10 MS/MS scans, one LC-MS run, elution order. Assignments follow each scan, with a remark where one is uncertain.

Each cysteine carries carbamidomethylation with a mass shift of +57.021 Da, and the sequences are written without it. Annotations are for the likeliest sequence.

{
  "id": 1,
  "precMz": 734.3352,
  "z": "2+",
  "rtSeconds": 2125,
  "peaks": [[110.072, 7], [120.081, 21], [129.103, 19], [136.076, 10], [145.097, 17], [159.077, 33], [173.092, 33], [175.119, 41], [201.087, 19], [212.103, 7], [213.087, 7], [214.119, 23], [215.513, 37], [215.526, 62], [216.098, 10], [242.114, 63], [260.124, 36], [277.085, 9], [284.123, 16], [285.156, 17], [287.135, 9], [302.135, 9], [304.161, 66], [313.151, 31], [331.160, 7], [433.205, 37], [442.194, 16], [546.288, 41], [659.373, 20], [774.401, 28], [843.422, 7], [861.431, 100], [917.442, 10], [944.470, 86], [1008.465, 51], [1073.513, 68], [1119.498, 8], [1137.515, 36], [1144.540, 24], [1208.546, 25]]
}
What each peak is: 175.119 (y1), 304.161 (y2), 433.205 (y3), 546.288 (y4), 659.373 (y5), 774.401 (y6), 861.431 (y7), 1008.465 (y8), 1137.515 (y9), 1208.546 (y10), 159.077 (b2), 260.124 (b3), 331.160 (b4), 287.135 (y2-NH3), 843.422 (y7-H2O), 944.470 (y8-CH4SO), 1073.513 (y9-CH4SO), 1119.498 (y9-H2O), 242.114 (b3-H2O), 313.151 (b4-H2O), 442.194 (b5-H2O), 145.097 (internal-TA-CO), 173.092 (internal-TA), 201.087 (internal-AE), 277.085 (internal-EM[Oxidation]), 284.123 (internal-TAE-H2O), 302.135 (internal-TAE)
Top hit: TGTAEM[Oxidation]SS[Formyl]ILEER [0.85]
Chemical formula: C58H98N16O26S | Share of listed intensity explained: 78% | Protein's organism: Homo sapiens

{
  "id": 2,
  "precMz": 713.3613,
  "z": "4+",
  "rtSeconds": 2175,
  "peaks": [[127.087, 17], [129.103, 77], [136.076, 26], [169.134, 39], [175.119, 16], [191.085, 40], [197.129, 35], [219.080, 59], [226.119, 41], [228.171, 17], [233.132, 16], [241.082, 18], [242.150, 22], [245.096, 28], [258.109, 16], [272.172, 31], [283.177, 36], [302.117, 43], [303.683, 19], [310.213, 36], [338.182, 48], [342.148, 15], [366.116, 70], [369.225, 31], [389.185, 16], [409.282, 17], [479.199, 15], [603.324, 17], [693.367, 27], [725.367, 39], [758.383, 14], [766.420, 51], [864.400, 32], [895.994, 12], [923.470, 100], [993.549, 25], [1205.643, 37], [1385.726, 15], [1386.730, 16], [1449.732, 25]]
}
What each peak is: 175.119 (y1), 272.172 (y2), 369.225 (y3), 923.470 (y8), 1205.643 (y11), 603.324 (y11++), 1449.732 (y13), 725.367 (y13++), 993.549 (y18++), 366.116 (b3), 479.199 (b4), 1385.726 (y13-CH4SO), 693.367 (y13-CH4SO++), 283.177 (internal-PGK), 302.117 (internal-M[Oxidation]PG), 310.213 (internal-PVI), 342.148 (internal-PM[Oxidation]P), 409.282 (internal-PVIV), 1386.730 (y13-CH4SO isotope)
Top hit: MAM[Dioxidation]LQEEPVIVKPM[Oxidation]PGKPNTQNPPR [0.20]; else M[Dioxidation]AMLQEEPVIVKPM[Oxidation]PGKPNTQNPPR [0.15]
These differ only in where the modification sits.

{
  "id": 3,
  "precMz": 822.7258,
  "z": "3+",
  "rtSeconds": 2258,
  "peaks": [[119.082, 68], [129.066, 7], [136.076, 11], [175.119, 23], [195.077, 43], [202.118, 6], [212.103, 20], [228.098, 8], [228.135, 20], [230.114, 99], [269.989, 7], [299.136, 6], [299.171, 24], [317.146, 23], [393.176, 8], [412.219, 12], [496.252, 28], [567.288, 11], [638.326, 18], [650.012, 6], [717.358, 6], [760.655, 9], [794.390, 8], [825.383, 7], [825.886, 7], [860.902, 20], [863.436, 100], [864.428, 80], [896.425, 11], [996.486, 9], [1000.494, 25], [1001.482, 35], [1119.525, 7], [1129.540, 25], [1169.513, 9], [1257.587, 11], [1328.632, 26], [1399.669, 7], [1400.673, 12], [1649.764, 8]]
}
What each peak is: 175.119 (y1), 496.252 (y4), 567.288 (y5), 638.326 (y6), 863.436 (y8), 1000.494 (y9), 1129.540 (y10), 1257.587 (y11), 1328.632 (y12), 1399.669 (y13), 1649.764 (y15), 825.383 (y15++), 860.902 (y16++), 896.425 (y17++), 996.486 (y19++), 230.114 (b2), 317.146 (b3), 212.103 (b2-H2O), 299.136 (b3-H2O), 202.118 (a2), 393.176 (internal-AASY), 136.076 (imm. Y), 825.886 (y15++ isotope), 1400.673 (y13 isotope)
Top hit: TQSSASLAASYAAQQ[Deamidated]HPQAAASYR [0.70]; else TQSSASLAASYAAQQHPQ[Deamidated]AAASYR [0.25]
These differ only in where the modification sits.
Protein's organism: Homo sapiens

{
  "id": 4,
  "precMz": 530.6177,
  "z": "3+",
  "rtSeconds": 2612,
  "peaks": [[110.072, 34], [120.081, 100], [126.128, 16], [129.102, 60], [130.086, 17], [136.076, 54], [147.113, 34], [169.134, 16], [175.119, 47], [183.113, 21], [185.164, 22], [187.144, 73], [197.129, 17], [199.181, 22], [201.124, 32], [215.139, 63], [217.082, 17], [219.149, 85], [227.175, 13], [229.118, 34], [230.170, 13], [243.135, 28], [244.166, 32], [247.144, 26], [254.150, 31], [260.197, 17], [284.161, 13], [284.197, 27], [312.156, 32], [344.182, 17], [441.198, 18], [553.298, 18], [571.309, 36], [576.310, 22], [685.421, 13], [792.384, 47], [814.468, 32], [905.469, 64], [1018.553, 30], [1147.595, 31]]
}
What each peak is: 147.113 (y1), 576.310 (y5), 792.384 (y7), 905.469 (y8), 1018.553 (y9), 1147.595 (y10), 229.118 (b2), 129.102 (y1-H2O), 130.086 (y1-NH3), 312.156 (b3-H2O), 201.124 (a2), 344.182 (internal-TIE)
Top hit: IDTIEIITDRQ[Deamidated]SGK [0.95]
Chemical formula: C67H116N18O26 | Share of listed intensity explained: 32% | Protein's organism: Homo sapiens

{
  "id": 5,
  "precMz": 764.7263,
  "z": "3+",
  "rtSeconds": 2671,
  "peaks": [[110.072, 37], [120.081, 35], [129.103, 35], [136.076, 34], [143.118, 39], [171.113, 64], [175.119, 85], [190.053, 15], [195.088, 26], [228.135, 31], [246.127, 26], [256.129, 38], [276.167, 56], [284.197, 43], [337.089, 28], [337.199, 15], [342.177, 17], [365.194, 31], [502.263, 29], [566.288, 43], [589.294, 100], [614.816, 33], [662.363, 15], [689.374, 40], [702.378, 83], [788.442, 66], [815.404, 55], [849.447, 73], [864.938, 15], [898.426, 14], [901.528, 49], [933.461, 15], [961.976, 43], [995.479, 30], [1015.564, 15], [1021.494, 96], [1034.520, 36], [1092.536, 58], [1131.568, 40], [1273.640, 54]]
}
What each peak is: 175.119 (y1), 502.263 (y4), 589.294 (y5), 702.378 (y6), 849.447 (y7), 1021.494 (y9), 1092.536 (y10), 171.113 (b2), 228.135 (b3), 365.194 (b4), 689.374 (b7), 788.442 (b8), 901.528 (b9), 1015.564 (b10), 143.118 (a2), 337.199 (a4), 195.088 (internal-GH), 342.177 (internal-INN), 110.072 (imm. H), 120.081 (imm. F)
Top hit: VAGHPNIVINNAAGN[Deamidated]FISPTER [0.98]
Chemical formula: C100H158N30O32 | Share of listed intensity explained: 60% | Protein's organism: Homo sapiens

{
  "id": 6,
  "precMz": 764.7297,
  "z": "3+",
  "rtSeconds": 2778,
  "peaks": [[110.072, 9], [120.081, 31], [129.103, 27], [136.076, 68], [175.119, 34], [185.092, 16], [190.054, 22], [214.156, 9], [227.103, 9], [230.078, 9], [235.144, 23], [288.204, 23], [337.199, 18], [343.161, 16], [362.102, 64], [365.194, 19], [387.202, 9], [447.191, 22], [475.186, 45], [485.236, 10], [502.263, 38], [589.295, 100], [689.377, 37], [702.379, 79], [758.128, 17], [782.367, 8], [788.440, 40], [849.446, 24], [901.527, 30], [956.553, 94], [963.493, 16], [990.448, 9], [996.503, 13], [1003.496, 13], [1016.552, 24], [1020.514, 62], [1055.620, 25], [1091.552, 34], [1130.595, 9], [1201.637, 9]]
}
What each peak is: 175.119 (y1), 502.263 (y4), 589.295 (y5), 702.379 (y6), 849.446 (y7), 963.493 (y8), 1020.514 (y9), 1091.552 (y10), 365.194 (b4), 689.377 (b7), 788.440 (b8), 901.527 (b9), 1016.552 (b10), 1130.595 (b11), 1201.637 (b12), 387.202 (y3-H2O), 485.236 (y4-NH3), 1003.496 (y9-NH3), 337.199 (a4), 185.092 (internal-SP), 230.078 (internal-N[Deamidated]N), 343.161 (internal-IN[Deamidated]N), 110.072 (imm. H), 120.081 (imm. F)
Top hit: VAGHPNIVIN[Deamidated]NAAGNFISPTER [0.90]; else VAGHPNIVINN[Deamidated]AAGNFISPTER [0.05]
These differ only in where the modification sits.
Chemical formula: C100H158N30O32 | Share of listed intensity explained: 59% | Protein's organism: Homo sapiens

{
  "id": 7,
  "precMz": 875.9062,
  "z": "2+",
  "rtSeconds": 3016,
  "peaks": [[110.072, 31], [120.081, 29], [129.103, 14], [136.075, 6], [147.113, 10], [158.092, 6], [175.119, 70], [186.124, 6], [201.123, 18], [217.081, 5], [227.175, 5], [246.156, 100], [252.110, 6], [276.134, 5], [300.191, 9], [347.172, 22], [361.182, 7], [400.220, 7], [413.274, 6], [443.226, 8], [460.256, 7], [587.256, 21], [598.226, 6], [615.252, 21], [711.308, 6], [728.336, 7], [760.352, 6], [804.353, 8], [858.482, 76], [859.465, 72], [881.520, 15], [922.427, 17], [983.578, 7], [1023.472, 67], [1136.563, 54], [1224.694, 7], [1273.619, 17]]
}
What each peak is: 175.119 (y1), 246.156 (y2), 361.182 (y3), 922.427 (y7), 1023.472 (y8), 1136.563 (y9), 1273.619 (y10), 217.081 (b2), 615.252 (b5), 728.336 (b6), 158.092 (y1-NH3), 804.353 (y6-NH3), 598.226 (b5-NH3), 711.308 (b6-NH3), 587.256 (a5), 252.110 (internal-NH), 110.072 (imm. H), 120.081 (imm. F)
Top hit: DTFNHLTTW[Dioxidation]LEDAR [0.85]
Chemical formula: C76H111N21O27 | Share of listed intensity explained: 61%

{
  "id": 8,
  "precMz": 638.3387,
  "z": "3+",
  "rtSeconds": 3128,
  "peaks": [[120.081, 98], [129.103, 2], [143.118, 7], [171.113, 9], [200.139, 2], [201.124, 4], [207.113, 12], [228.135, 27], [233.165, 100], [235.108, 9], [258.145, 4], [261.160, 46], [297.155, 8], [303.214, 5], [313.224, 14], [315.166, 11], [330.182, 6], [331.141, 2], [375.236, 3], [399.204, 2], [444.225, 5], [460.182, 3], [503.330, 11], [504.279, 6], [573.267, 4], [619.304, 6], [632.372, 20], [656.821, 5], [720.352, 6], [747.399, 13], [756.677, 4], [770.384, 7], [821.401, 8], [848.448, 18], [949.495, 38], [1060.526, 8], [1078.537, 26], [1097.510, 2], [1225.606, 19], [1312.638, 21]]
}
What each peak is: 375.236 (y3), 504.279 (y4), 619.304 (y5), 720.352 (y6), 821.401 (y7), 1097.510 (y9), 228.135 (internal-IGG), 258.145 (internal-GLS), 315.166 (internal-GGLS), 120.081 (imm. F)
Top hit: KLFIGGLSFETTDESLR [0.90]
Chemical formula: C86H137N21O28 | Share of listed intensity explained: 29%

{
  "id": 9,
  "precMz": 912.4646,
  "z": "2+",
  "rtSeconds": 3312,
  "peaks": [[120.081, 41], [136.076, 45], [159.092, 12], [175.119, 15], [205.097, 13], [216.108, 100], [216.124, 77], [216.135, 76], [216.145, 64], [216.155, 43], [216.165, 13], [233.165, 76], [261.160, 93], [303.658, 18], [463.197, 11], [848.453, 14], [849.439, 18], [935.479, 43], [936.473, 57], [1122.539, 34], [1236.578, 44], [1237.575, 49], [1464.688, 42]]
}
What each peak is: 175.119 (y1), 849.439 (y7), 936.473 (y8), 1122.539 (y9), 1237.575 (y10), 1464.688 (y13), 261.160 (b2), 233.165 (a2), 120.081 (imm. F), 159.092 (imm. W)
Top hit: LFVGGLDWSTTQ[Deamidated]ETLR [0.75]

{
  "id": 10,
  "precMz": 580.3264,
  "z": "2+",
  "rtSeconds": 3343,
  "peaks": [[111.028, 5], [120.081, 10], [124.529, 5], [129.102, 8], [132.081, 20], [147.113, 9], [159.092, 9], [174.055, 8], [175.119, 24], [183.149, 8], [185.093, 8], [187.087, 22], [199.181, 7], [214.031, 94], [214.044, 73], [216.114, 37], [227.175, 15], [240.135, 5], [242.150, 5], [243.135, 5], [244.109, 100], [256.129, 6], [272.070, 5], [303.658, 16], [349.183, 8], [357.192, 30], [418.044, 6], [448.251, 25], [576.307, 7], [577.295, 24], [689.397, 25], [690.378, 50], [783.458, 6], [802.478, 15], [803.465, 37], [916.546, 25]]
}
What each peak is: 175.119 (y1), 349.183 (y3), 448.251 (y4), 577.295 (y5), 690.378 (y6), 803.465 (y7), 916.546 (y8), 244.109 (b2), 357.192 (b3), 216.114 (a2), 199.181 (internal-LL-CO), 227.175 (internal-LL), 243.135 (internal-LQ[Deamidated]), 159.092 (imm. W)
Top hit: GWLLLQ[Deamidated]VSSR [0.99]
Chemical formula: C53H86N14O15 | Share of listed intensity explained: 52%

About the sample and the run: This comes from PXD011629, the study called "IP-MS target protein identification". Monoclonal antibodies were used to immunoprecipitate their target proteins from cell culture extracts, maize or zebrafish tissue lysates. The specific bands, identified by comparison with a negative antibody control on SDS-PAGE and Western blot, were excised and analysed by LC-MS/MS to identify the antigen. Conditions of this sample: material: SDS-PAGE gel band of immunoprecipitate; treatment: immunoprecipitation with monoclonal antibody; extract: antibody pull-down, in-gel digest. The protein sample was treated with trypsin for digestion. Fragmentation technique: HCD.